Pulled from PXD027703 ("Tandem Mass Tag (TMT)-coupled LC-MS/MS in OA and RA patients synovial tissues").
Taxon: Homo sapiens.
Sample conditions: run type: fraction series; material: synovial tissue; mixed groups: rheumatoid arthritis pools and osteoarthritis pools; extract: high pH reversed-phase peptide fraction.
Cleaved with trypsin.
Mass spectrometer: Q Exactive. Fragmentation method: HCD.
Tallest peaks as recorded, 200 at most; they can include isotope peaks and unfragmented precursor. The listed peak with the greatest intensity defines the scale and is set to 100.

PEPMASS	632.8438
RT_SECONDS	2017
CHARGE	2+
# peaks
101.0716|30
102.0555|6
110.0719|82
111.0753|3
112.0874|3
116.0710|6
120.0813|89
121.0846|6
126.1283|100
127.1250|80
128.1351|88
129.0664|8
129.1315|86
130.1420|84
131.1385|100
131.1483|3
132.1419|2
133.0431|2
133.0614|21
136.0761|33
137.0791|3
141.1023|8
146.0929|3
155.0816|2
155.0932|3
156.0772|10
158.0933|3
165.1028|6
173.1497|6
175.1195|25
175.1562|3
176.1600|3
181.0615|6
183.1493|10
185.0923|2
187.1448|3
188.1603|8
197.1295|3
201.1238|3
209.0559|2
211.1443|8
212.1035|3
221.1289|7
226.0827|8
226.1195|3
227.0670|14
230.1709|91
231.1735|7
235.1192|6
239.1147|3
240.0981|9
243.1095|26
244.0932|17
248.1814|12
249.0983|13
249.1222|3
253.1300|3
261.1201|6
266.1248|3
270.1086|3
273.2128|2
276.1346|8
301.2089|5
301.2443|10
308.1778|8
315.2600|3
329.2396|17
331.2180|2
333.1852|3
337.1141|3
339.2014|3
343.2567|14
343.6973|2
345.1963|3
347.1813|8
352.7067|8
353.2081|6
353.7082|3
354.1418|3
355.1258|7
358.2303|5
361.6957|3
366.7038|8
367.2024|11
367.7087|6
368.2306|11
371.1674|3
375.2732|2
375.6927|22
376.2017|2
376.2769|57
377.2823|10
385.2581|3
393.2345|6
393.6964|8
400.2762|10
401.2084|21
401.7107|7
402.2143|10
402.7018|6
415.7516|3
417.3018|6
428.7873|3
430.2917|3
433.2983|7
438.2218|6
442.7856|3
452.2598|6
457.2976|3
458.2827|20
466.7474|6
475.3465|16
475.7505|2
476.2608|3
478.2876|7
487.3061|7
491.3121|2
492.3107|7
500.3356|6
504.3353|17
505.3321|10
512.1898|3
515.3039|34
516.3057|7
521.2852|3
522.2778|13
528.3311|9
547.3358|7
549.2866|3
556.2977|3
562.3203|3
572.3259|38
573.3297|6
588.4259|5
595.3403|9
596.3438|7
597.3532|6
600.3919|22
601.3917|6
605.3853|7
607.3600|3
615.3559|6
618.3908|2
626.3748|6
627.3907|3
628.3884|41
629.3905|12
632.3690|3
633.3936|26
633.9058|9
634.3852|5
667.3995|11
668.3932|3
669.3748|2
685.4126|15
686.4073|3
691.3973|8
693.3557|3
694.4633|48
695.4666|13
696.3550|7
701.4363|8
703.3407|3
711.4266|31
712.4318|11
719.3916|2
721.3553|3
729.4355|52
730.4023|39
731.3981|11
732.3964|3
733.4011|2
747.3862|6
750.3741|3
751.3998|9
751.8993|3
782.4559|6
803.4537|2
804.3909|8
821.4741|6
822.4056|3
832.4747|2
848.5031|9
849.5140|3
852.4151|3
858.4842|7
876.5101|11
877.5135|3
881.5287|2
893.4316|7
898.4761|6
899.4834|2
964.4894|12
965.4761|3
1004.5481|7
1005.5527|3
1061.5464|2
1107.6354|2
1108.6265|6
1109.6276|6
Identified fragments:
ion	m/z
imm Q	101.07
imm E	102.06
imm F	120.08
imm F+i	121.08
reporter ion	126.13
reporter ion	127.13
reporter ion	128.14
reporter ion	129.13
reporter ion	130.14
reporter ion	131.14
reporter ion	131.15
reporter ion+i	132.14
y1	133.06
cleaved tag	230.17
cleaved tag+i	231.17
y2-18	243.11
y2-17	244.09
y2	261.12
a1	301.24
b1	329.24
y3-18	371.17
a2	430.29
b2	458.28
a3	487.31
b3	515.30
b3+i	516.31
a4	600.39
a4+i	601.39
b4	628.39
b4+i	629.39
b5-18	711.43
b5-18+i	712.43
b5	729.44
y6	750.37
b6	876.51
b6+i	877.51
Suggested sequence: (+229.16)-VEGLTFQQN (firm, 99%)
PTMs: a TMT 6/10/11-plex tag on the N-terminus | Molecular formula: C53[13C]4H90N13[15N]O18 | Calculated monoisotopic mass: 1263.6662 Da | Error: +5.4 ppm | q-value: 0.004 | Organism: Homo sapiens | Cleavage: one end was not made by the enzyme | Residues whose order the peaks leave open: none